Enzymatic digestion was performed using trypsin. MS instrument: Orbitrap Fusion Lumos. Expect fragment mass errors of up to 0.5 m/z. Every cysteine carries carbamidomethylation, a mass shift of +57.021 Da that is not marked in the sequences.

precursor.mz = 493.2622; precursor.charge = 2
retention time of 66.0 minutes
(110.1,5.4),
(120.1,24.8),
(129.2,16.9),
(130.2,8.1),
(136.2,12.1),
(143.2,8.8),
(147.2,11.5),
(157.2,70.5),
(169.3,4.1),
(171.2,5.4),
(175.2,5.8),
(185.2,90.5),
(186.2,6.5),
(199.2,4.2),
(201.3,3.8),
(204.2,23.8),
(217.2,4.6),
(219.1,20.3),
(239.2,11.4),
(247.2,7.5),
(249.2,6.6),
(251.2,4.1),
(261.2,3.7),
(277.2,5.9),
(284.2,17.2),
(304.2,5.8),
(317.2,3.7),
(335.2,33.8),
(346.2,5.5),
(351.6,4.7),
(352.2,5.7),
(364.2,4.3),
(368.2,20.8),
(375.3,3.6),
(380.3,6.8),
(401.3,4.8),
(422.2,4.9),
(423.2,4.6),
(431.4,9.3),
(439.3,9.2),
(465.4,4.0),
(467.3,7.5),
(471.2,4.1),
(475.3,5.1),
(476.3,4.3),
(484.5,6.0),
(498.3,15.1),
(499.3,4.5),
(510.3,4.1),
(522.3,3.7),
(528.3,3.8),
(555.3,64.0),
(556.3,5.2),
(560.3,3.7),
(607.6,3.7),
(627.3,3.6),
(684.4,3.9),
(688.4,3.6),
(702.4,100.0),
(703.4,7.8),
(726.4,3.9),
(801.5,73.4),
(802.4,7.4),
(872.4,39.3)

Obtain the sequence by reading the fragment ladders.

Converting the precursor at m/z 493.2622 (2+) to neutral mass gives 984.510 Da.

y series, read from the C-terminus, starting from water plus a proton (19.018):
y1 147.2: +128.2 = K/Q
y2 204.2: +57.0 = G
y3 335.2: +131.0 = M
y4 498.3: +163.1 = Y
y5 555.3: +57.0 = G
y6 702.4: +147.1 = F
y7 801.5: +99.1 = V
y8 872.4: +70.9 = A
What is left from the last y ion to MH+: 113.1 = L/I

With a proton (1.007) as the starting point, the b ladder from the N-terminus reads:
b2 185.2: +184.2 = perhaps A + L/I, or P + S (order unknown)
b3 284.2: +99.0 = V
b4 431.4: +147.2 = F

Match = LAVFGYMGK, mass (calc.) = 984.510 Da. The steps do not tell L from I or K from Q, so the letters chosen there are not shown by the ladders.

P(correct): 99%
Matched peaks:
- y1, 147.2
- y2, 204.2
- y3, 335.2
- y4, 498.3
- y5, 555.3
- y6, 702.4
- y7, 801.5
- y7(2+), 401.3
- y8, 872.4
- b2, 185.2
- b3, 284.2
- b4, 431.4
- y1-H2O, 129.2
- y3-H2O, 317.2
- y6-H2O, 684.4
- a2, 157.2
- imm F, 120.1
- imm Y, 136.2
- y4 iso1, 499.3
- y5 iso1, 556.3
- y6 iso1, 703.4
- y7 iso1, 802.4